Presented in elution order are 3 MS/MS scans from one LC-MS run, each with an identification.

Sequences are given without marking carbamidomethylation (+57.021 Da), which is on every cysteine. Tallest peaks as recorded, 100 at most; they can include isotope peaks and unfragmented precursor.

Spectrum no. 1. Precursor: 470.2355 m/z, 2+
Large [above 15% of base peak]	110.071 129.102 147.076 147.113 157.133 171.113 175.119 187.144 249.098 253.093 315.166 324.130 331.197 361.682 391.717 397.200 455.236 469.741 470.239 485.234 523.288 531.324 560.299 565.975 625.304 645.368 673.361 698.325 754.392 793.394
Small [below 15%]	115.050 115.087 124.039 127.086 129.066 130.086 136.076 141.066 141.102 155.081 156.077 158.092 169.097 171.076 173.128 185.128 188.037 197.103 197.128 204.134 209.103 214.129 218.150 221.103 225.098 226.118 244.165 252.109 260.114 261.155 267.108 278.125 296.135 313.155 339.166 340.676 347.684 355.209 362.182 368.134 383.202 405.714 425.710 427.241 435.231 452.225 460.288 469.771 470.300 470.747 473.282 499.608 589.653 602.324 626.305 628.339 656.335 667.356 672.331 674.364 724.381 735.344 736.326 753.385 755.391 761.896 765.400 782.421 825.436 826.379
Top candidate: EHAEALNR (confidence 99%)
Calculated monoisotopic mass: 938.4570 Da | Mass error: -0.6 ppm | Matched intensity: 14%
Interpreted peaks:
  175.119 y1
  473.282 y4
  602.324 y5
  673.361 y6
  405.714 y7^2
  267.108 b2
  158.092 y1-NH3
  656.335 y6-NH3
  793.394 y7-NH3
  397.200 y7-NH3^2
  249.098 b2-H2O
  110.071 imm. H
  674.364 y6 isotope

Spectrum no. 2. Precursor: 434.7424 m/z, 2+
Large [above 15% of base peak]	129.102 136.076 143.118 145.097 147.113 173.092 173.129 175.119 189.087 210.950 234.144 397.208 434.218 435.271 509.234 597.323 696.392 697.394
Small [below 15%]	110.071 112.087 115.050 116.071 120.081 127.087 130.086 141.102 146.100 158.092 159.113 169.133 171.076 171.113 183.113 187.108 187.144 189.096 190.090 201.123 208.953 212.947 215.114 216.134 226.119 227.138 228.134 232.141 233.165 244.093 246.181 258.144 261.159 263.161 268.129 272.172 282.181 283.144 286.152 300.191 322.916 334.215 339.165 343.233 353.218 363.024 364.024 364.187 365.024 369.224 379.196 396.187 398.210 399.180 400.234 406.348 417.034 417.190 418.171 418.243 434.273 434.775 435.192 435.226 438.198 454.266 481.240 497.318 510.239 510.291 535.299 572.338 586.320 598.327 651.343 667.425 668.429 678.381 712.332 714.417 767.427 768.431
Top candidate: TAVSIYSK (confidence 99%)
Calculated monoisotopic mass: 867.4702 Da | Mass error: +0.1 ppm | Matched intensity: 45%
Interpreted peaks:
  147.113 y1
  234.144 y2
  397.208 y3
  510.291 y4
  597.323 y5
  696.392 y6
  767.427 y7
  173.092 b2
  129.102 y1-H2O
  130.086 y1-NH3
  216.134 y2-H2O
  379.196 y3-H2O
  678.381 y6-H2O
  454.266 b5-H2O
  145.097 a2
  143.118 int AV-CO
  159.113 int VS-CO
  171.113 int AV
  187.108 int VS
  282.181 int VSI-H2O
  300.191 int VSI
  364.187 int SIY
  136.076 imm. Y
  146.100 a2 isotope
  398.210 y3 isotope
  598.327 y5 isotope
  697.394 y6 isotope
  768.431 y7 isotope
Probable co-eluting peptide: SIGIKPPR/2 at m/z 434.27, with y1 175.119, b2 201.123, b3 258.144, y2 272.172, y3 369.224, y4 497.318, y6 667.425

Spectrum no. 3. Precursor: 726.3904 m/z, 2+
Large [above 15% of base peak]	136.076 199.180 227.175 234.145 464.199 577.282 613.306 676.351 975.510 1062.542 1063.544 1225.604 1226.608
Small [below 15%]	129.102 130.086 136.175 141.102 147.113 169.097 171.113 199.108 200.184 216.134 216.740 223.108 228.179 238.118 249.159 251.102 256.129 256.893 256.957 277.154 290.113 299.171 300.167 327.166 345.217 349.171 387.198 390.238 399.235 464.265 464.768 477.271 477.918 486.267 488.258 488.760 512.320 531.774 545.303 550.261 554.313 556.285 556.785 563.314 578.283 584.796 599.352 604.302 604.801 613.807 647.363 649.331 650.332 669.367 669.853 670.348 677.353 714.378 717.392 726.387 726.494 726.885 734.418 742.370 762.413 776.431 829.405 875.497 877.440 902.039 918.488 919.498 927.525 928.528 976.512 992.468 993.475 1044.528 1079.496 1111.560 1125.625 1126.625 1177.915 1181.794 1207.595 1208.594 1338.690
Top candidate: LIYSGK[GG]VLDDSK (confidence 99%)
Calculated monoisotopic mass: 1450.7668 Da | Mass error: -0.4 ppm | Matched intensity: 80%
Interpreted peaks:
  147.113 y1
  234.145 y2
  349.171 y3
  464.199 y4
  577.282 y5
  676.351 y6
  918.488 y7
  975.510 y8
  488.258 y8^2
  1062.542 y9
  531.774 y9^2
  1225.604 y10
  613.306 y10^2
  1338.690 y11
  669.853 y11^2
  227.175 b2
  390.238 b3
  477.271 b4
  776.431 b6
  875.497 b7
  129.102 y1-H2O
  130.086 y1-NH3
  216.134 y2-H2O
  1044.528 y9-H2O
  1207.595 y10-H2O
  604.302 y10-H2O^2
  199.180 a2
  726.387 precursor^2
  223.108 int YS-CO
  249.159 int IY-CO
  251.102 int YS
  277.154 int IY
  300.167 int GK[GG]
  387.198 int SGK[GG]
  399.235 int GK[GG]V
  486.267 int SGK[GG]V
  512.320 int GK[GG]VL
  550.261 int YSGK[GG]
  136.076 imm. Y
  200.184 a2 isotope
  228.179 b2 isotope
  488.760 y8^2 isotope
  578.283 y5 isotope
  604.801 y10-H2O^2 isotope
  613.807 y10^2 isotope
  677.353 y6 isotope
  726.885 precursor^2 isotope
  919.498 y7 isotope
  976.512 y8 isotope
  1063.544 y9 isotope
  1208.594 y10-H2O isotope
  1226.608 y10 isotope

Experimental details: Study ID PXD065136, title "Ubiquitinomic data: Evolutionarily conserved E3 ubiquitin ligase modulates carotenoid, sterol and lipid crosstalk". The sample was prepared from Phaffia rhodozyma. The study asks how the E3 ubiquitin ligase PTR1 regulates carotenoid, sterol and lipid metabolism in the astaxanthin-producing yeast Xanthophyllomyces dendrorhous. Ubiquitinated peptides from wild-type strain CBS 6938 cells were compared with those from a PTR1-disrupted mutant. Recorded for this sample: strain: CBS 6938; material: cells; time: 12 h culture; extract: K-ε-GG ubiquitin remnant peptide enrichment. Protease used: trypsin. Mass spectrometer: Q Exactive HF-X. Fragmentation method: HCD.